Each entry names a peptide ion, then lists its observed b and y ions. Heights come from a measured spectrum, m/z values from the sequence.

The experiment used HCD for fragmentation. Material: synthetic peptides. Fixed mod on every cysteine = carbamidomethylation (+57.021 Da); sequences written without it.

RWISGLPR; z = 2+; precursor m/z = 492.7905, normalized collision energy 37
[175.119,625] [y1]
[272.172,341] [y2]
[343.188,52] [b2]
[385.256,41] [y3]
[442.277,113] [y4]
[456.272,50] [b3]
[529.309,524] [y5]
[543.304,48] [b4]
[600.325,629] [b5]
[642.393,679] [y6]
[713.409,932] [b6]
[810.462,146] [b7]
[828.473,999] [y7]

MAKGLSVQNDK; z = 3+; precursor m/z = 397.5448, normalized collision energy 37
[147.113,796] [y1]
[203.085,133] [b2]
[251.146,17] [b5²⁺]
[262.140,954] [y2]
[302.158,64] [y5²⁺]
[331.180,56] [b3]
[344.197,23] [b7²⁺]
[376.183,999] [y3]
[388.201,241] [b4]
[408.226,14] [b8²⁺]
[494.775,62] [y9²⁺]
[501.285,137] [b5]
[504.241,571] [y4]
[530.293,10] [y10²⁺]
[588.317,296] [b6]
[603.310,257] [y5]
[687.386,24] [b7]
[690.342,281] [y6]
[803.426,52] [y7]
[860.447,276] [y8]

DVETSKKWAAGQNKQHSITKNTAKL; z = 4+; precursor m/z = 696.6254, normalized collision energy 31
[132.102,52] [y1]
[215.103,462] [b2]
[260.197,260] [y2]
[344.145,125] [b3]
[445.193,54] [b4]
[546.325,55] [y5]
[603.639,136] [b16³⁺]
[632.650,85] [b17³⁺]
[670.345,122] [b18³⁺]
[741.923,77] [y13²⁺]
[775.467,125] [y7]
[780.436,154] [y21³⁺]
[788.415,65] [b7]
[814.119,445] [y22³⁺]
[834.463,260] [y15²⁺]
[836.426,245] [b15²⁺]
[842.102,140] [b23³⁺]
[857.133,999] [y23³⁺]
[869.982,203] [y16²⁺]
[904.956,85] [b16²⁺]
[905.500,207] [y17²⁺]
[975.583,98] [y9]
[998.540,125] [y18²⁺]

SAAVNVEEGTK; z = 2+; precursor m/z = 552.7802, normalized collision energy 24
[147.113,49] [y1]
[159.076,399] [b2]
[230.114,589] [b3]
[248.160,12] [y2]
[305.182,73] [y3]
[329.182,251] [b4]
[388.693,37] [y7²⁺]
[434.225,72] [y4]
[438.227,67] [y8²⁺]
[443.225,53] [b5]
[473.746,230] [y9²⁺]
[509.264,48] [y10²⁺]
[542.293,59] [b6]
[563.267,273] [y5]
[662.336,210] [y6]
[671.336,28] [b7]
[776.378,999] [y7]
[800.378,13] [b8]
[875.447,392] [y8]
[946.484,417] [y9]

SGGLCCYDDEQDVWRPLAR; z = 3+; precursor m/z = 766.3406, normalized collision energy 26
[145.061,35] [b2]
[175.119,39] [y1]
[202.082,273] [b3]
[306.701,10] [y5²⁺]
[315.166,187] [b4]
[399.740,17] [y6²⁺]
[449.275,78] [y7²⁺]
[456.293,49] [y4]
[475.197,119] [b5]
[506.788,19] [y8²⁺]
[570.817,54] [y9²⁺]
[635.228,45] [b6]
[635.339,136] [y10²⁺]
[692.852,182] [y11²⁺]
[750.365,440] [y12²⁺]
[798.291,23] [b7]
[831.897,627] [y13²⁺]
[897.542,32] [y7]
[911.912,924] [y14²⁺]
[991.928,999] [y15²⁺]
[1048.470,36] [y16²⁺]
[1076.981,50] [y17²⁺]

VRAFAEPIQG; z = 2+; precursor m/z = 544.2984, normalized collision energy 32
[204.098,356] [y2]
[256.177,18] [b2]
[273.163,11] [b5²⁺]
[317.182,16] [y3]
[327.214,9] [b3]
[337.685,92] [b6²⁺]
[386.211,252] [b7²⁺]
[414.235,78] [y4]
[442.753,9] [b8²⁺]
[474.282,38] [b4]
[506.782,8] [b9²⁺]
[543.277,3] [y5]
[545.319,131] [b5]
[674.362,999] [b6]
[771.415,74] [b7]
[884.499,487] [b8]

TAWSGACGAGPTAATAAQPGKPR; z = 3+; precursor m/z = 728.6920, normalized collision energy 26
[173.092,235] [b2]
[175.119,157] [y1]
[272.172,212] [y2]
[277.674,65] [y5²⁺]
[359.171,269] [b3]
[446.203,218] [b4]
[554.341,521] [y5]
[574.262,90] [b6]
[633.352,106] [y13²⁺]
[661.862,425] [y14²⁺]
[725.892,676] [y16²⁺]
[805.907,729] [y17²⁺]
[841.426,341] [y18²⁺]
[869.936,658] [y19²⁺]
[913.452,999] [y20²⁺]
[1006.492,217] [y21²⁺]

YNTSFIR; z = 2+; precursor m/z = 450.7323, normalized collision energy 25
[175.119,151] [y1]
[278.114,354] [b2]
[288.203,161] [y2]
[379.161,59] [b3]
[435.271,276] [y3]
[522.303,358] [y4]
[623.351,999] [y5]
[737.394,507] [y6]

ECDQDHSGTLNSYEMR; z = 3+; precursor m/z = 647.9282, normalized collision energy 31
[175.119,249] [y1]
[290.081,54] [b2]
[306.159,387] [y2]
[435.202,368] [y3]
[598.265,464] [y4]
[685.297,713] [y5]
[705.309,60] [y12²⁺]
[769.339,86] [y13²⁺]
[799.340,999] [y6]
[826.852,275] [y14²⁺]
[906.867,98] [y15²⁺]
[912.424,190] [y7]
[1070.494,124] [y9]
[1157.526,169] [y10]

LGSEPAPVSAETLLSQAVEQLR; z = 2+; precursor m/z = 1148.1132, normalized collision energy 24
[175.119,346] [y1]
[288.203,148] [y2]
[387.187,92] [b4]
[416.262,274] [y3]
[545.304,554] [y4]
[644.373,259] [y5]
[715.410,327] [y6]
[822.452,83] [y15²⁺]
[838.430,123] [b9]
[843.468,234] [y7]
[906.497,855] [y17²⁺]
[909.468,133] [b10]
[930.500,999] [y8]
[1038.510,92] [b11]
[1043.584,503] [y9]
[1156.668,200] [y10]
[1252.642,163] [b13]
[1257.716,457] [y11]
[1365.726,119] [b14]
[1386.759,183] [y12]
[1457.796,98] [y13]
[1643.896,215] [y15]
[1811.986,199] [y17]

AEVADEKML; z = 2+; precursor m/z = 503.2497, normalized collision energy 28
[132.102,109] [y1]
[201.087,999] [b2]
[263.142,51] [y2]
[300.155,208] [b3]
[353.676,17] [y6²⁺]
[371.193,33] [b4]
[391.237,115] [y3]
[403.210,99] [y7²⁺]
[467.731,7] [y8²⁺]
[520.280,150] [y4]
[615.262,35] [b6]
[635.307,316] [y5]
[706.344,622] [y6]
[743.357,31] [b7]
[805.412,527] [y7]
[874.398,101] [b8]
[934.455,26] [y8]